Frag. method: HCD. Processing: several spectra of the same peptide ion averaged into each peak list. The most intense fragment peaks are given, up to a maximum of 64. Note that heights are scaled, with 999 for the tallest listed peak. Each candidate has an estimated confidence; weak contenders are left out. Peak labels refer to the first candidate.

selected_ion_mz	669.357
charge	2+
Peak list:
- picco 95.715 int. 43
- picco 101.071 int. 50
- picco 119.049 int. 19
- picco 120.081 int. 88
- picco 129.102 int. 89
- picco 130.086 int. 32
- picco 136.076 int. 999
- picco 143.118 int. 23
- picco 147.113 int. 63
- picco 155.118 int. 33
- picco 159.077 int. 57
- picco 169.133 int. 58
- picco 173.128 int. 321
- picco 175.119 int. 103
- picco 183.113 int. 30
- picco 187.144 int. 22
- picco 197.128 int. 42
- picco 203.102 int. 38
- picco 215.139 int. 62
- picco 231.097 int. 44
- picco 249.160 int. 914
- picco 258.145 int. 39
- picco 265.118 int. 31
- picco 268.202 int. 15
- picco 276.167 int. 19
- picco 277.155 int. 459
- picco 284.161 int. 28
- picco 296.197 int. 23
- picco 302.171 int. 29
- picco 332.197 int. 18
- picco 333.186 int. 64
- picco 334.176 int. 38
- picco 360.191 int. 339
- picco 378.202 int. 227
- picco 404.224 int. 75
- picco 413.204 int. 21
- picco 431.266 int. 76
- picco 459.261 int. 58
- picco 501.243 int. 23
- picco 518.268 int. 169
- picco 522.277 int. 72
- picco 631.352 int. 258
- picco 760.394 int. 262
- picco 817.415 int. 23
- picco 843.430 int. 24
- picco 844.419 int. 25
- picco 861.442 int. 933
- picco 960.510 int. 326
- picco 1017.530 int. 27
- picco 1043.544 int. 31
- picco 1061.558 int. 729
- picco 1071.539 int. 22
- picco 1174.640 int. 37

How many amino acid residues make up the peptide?
It contains 12 residues.

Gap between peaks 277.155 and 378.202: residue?
Peak-to-peak difference 101.047; matches threonine (T), residue mass 101.048.

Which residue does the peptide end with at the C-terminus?
The residue is arginine (R).

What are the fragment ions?
136.076 [imm(Y)], 159.077 [internal GT], 175.119 [y1], 187.144 [internal LT-CO], 197.128 [internal LT-H2O], 203.102 [internal TE-CO], 215.139 [internal LT], 231.097 [internal TE], 249.160 [a2], 276.167 [y2], 277.155 [b2], 284.161 [internal TVT-H2O], 302.171 [internal TVT], 333.186 [y3], 360.191 [b3-H2O], 378.202 [b3], 404.224 [y4], 459.261 [b4-H2O], 501.243 [y5-NH3], 518.268 [y5], 522.277 [y10-H2O 2+], 631.352 [y6], 760.394 [y7], 843.430 [y8-H2O], 844.419 [y8-NH3], 861.442 [y8], 960.510 [y9], 1043.544 [y10-H2O], 1061.558 [y10], 1174.640 [y11]

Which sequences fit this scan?
YLTVTELNAGTR - 99%

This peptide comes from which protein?
Chaperone protein FimC (fimC, P31697), residues 185 to 196.